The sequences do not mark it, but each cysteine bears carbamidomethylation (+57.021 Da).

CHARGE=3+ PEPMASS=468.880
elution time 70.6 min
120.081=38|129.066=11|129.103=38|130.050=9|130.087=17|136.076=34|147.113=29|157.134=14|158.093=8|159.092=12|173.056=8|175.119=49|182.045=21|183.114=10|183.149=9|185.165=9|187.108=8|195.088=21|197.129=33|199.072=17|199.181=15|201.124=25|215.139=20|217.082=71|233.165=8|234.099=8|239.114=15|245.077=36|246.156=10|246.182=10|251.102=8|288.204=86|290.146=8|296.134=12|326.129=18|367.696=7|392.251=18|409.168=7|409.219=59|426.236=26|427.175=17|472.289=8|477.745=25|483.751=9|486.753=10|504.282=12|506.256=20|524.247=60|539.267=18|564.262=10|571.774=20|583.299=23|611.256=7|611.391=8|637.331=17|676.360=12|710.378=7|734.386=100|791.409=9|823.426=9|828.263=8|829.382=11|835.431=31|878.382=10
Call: N[+0.9840]EMGHTPLDYAR (prob. 0.99)
Modified residues: deamidation on N1
Molecular formula: C59H89N17O21S
Calculated monoisotopic mass: 1403.6140 Da
Bonds covered: 9 of 11
Neutral mass: 1403.618 Da
Residues whose order the peaks leave open: N1-E2, M3-G4
Peaks accounted for: y6 (734.386) | a2 (217.082) | y4 (524.247) | y3 (409.219) | y1 (175.119) | b2 (245.077) | imm(Y) (136.076) | y7 (835.431) | y8-H2O 2+ (477.745) | GH internal (195.088) | y10-H2O 2+ (571.774) | y9-H2O 2+ (506.256) | MGH internal (326.129) | y5 (637.331) | MGHT internal (427.175) | HT internal (239.114) | GHT internal (296.134) | y8 2+ (486.753) | y2 (246.156) | y1-NH3 (158.093) | y6 2+ (367.696)

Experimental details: Taxonomy: Homo sapiens. Experimental condition: run type: fraction series; strain: HEK293; material: cells; dose: 250 µg peptide; fraction: 02. Proteins were cut into peptides with trypsin. Acquired with HCD fragmentation.